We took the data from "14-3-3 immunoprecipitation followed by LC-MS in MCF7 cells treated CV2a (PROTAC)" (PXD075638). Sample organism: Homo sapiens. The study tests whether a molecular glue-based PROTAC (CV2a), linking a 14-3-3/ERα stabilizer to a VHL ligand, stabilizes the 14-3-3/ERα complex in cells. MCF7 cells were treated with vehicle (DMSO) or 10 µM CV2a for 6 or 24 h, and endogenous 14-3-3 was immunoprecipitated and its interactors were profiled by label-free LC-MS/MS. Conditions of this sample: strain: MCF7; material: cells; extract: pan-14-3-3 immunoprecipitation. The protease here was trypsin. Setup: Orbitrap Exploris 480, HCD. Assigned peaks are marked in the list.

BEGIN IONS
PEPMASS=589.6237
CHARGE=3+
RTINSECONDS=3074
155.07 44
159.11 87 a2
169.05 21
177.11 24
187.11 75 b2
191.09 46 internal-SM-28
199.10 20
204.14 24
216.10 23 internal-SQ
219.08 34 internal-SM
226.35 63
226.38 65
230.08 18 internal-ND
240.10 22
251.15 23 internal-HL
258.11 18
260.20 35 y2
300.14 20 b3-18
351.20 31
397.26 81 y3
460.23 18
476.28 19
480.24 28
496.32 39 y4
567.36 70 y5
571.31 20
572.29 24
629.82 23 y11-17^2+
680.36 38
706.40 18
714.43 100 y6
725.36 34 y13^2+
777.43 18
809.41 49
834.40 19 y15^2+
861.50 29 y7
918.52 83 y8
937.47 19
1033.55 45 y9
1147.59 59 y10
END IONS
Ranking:
#1 VSMSSQNDGFFAVHLK (0.99)
Calculated mass: 1765.8458 Da; Error: +2.0 ppm; Share of listed intensity explained: 62%; Bonds covered: 12 of 15; Order taken from the database: S4-Q6, L15-K16